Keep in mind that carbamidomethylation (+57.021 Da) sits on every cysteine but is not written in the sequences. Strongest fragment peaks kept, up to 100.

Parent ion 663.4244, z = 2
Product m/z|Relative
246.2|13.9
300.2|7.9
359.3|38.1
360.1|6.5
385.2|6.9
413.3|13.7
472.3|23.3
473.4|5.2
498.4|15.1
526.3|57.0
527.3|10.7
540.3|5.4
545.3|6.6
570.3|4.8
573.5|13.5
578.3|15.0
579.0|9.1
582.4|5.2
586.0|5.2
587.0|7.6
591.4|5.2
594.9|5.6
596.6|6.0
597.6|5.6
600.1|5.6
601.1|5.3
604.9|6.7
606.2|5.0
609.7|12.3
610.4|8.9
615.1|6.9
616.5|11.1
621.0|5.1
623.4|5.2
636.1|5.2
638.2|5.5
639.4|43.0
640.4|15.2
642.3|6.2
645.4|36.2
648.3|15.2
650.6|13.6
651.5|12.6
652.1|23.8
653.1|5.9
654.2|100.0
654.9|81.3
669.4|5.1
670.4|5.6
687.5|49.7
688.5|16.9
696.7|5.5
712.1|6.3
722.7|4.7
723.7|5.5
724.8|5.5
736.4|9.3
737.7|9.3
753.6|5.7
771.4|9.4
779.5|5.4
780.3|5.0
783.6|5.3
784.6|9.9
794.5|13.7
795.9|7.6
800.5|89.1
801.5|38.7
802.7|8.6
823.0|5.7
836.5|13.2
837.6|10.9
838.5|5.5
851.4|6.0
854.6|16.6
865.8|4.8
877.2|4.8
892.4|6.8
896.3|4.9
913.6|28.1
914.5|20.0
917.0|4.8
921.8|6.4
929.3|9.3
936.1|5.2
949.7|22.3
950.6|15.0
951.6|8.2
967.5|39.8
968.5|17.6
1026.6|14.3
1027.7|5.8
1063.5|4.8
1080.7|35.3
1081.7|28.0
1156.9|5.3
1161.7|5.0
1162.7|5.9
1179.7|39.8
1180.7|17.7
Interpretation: GIELILNTLIVK (prob. 99%)
Formula: C62H112N14O17
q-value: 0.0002
Protein's organism: Ceratopteris richardii
Interpreted peaks: 654.2 = parent-H2O++, 800.5 = y7, 526.3 = b5, 687.5 = y6, 639.4 = b6, 1179.7 = b11, 967.5 = b9, 801.5 = y7 M+1, 359.3 = y3, 1080.7 = b10, 913.6 = y8, 1081.7 = b10 M+1, 472.3 = y4, 949.7 = b9-H2O, 914.5 = y8 M+1, 1180.7 = b11 M+1, 968.5 = b9 M+1, 688.5 = y6 M+1, 854.6 = b8, 640.4 = b6 M+1, 950.6 = b9-H2O M+1, 578.3 = y10++, 1026.6 = y9, 246.2 = y2, 413.3 = b4, 573.5 = y5, 836.5 = b8-H2O, 527.3 = b5 M+1, 736.4 = b7-NH3, 300.2 = b3, 385.2 = a4, 360.1 = y3 M+1, 1162.7 = b11-NH3, 1027.7 = y9 M+1, 670.4 = y6-NH3, 783.6 = y7-NH3, 473.4 = y4 M+1, 669.4 = y6-H2O, 1161.7 = b11-H2O

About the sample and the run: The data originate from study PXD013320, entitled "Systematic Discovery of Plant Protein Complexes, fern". Taxon: Ceratopteris richardii. The sample: run type: fraction series; material: frond extract; extract: native extract, size exclusion chromatography. Protease: trypsin. The peptides were measured on Orbitrap Fusion. Fragment masses are of low resolution, good to about 0.5 m/z.